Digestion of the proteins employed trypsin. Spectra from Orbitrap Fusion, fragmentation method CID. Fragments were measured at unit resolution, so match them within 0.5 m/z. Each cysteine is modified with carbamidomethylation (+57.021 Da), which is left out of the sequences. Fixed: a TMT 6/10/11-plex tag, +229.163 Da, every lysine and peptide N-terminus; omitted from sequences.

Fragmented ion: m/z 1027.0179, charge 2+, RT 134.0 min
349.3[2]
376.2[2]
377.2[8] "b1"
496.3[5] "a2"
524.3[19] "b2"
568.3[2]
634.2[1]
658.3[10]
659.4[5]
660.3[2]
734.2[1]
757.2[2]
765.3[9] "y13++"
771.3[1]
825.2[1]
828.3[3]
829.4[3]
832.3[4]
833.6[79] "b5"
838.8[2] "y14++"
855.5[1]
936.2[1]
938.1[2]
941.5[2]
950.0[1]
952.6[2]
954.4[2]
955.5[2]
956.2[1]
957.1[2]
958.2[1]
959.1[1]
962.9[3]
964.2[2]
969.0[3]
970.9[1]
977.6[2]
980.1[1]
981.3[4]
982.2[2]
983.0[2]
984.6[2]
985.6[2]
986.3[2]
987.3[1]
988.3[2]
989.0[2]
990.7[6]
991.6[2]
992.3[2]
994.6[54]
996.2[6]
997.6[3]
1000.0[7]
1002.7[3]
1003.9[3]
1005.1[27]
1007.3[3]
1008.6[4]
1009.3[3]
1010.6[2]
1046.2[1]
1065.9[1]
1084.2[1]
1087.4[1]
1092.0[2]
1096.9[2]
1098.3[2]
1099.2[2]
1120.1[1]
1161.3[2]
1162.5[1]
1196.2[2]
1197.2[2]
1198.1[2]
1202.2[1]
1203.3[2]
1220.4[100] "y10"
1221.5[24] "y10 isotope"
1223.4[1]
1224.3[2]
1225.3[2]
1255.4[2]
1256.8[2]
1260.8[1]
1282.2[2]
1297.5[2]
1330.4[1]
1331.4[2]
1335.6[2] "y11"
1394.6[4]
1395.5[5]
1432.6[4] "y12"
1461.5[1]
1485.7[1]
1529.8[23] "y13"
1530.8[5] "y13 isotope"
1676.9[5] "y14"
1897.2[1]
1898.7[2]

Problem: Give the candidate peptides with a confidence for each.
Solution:
* FFPPDPGQLQEEYTR | 0.99

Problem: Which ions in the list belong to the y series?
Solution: y10, y11, y12, y13 and y14.